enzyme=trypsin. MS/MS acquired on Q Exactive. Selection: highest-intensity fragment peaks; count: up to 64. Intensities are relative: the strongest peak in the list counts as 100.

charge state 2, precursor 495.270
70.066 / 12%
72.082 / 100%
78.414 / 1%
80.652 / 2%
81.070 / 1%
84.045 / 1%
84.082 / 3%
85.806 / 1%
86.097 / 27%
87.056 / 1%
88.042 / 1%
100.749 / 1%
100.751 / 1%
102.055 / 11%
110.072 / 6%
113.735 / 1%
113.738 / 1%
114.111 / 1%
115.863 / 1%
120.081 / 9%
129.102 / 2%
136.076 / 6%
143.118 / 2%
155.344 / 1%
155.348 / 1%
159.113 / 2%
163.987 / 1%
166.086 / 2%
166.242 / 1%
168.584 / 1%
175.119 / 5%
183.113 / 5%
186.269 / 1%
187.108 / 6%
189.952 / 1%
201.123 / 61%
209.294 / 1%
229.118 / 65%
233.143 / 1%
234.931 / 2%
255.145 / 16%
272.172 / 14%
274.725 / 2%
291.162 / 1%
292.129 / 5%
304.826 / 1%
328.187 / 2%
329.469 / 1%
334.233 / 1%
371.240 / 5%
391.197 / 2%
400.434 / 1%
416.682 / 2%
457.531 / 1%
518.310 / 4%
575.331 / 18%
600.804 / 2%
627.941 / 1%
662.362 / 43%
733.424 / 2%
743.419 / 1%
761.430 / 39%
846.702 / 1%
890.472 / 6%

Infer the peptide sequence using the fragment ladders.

Precursor (2+) at m/z 495.270: neutral mass 988.525 Da.

y-ion ladder, read starting at the C-terminus, from H2O plus a proton (19.018):
y1 175.119: +156.101 = R
y2 272.172: +97.053 = P
y3 371.240: +99.068 = V
y4 518.310: +147.070 = F
y5 575.331: +57.021 = G
y6 662.362: +87.031 = S
y7 761.430: +99.068 = V
y8 890.472: +129.042 = E
Step from the last y ion to MH+: 99.06 = V

b ladder from the N-terminus, baseline proton = 1.007:
b2 229.118: +228.111 = a gap, perhaps D + L/I, or E + V, or M + P
b3 328.187: +99.069 = V

The peptide comes out as VEVSGFVPR, calculated mass 988.534 Da.

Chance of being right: 0.90
Fragment ions:
| m/z | ion |
|---|---|
| 70.066 | P immonium |
| 72.082 | V immonium |
| 84.045 | E-H2O immonium |
| 102.055 | E immonium |
| 120.081 | F immonium |
| 159.113 | int. VS-CO |
| 175.119 | y1 |
| 187.108 | int. VS |
| 201.123 | a2 |
| 229.118 | b2 |
| 255.145 | y2-NH3 |
| 272.172 | y2 |
| 292.129 | int. SGF |
| 328.187 | b3 |
| 371.240 | y3 |
| 391.197 | int. VSGF |
| 518.310 | y4 |
| 575.331 | y5 |
| 662.362 | y6 |
| 743.419 | y7-H2O |
| 761.430 | y7 |
| 890.472 | y8 |